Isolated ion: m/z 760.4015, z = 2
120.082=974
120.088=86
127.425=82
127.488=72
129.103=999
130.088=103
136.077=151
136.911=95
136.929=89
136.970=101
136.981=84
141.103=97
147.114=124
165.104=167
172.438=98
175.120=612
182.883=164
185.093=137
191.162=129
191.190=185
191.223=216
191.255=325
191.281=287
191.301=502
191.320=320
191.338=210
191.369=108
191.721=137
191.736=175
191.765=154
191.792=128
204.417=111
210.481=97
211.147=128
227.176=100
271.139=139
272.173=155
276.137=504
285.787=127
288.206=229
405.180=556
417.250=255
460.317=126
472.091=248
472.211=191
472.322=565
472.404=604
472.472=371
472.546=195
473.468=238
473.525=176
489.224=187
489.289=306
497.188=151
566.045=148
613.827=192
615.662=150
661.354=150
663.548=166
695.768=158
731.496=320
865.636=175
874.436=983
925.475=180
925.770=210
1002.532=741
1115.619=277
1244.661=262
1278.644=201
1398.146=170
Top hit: FQELKDVQDELR (0.99)
Modified residues: none
Molecular formula: C66H106N18O23
Calculated mass: 1518.7678 Da
Organism: Homo sapiens
Order not shown by the fragments: F1-Q2, D6-D9
Ions assigned: y7 (874.436), imm F (120.082), y8 (1002.532), y1 (175.120), b3 (405.180), b2 (276.137), y9 (1115.619), y10 (1244.661), y3 (417.250), y2 (288.206), y10-18^2 (613.827), internal-VQDE (472.211)

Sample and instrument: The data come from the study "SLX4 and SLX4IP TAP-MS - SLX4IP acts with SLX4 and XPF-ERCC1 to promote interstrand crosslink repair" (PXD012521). organism=Homo sapiens. Enzymatic digestion was performed using trypsin. Instrument = Q Exactive; fragmentation = HCD.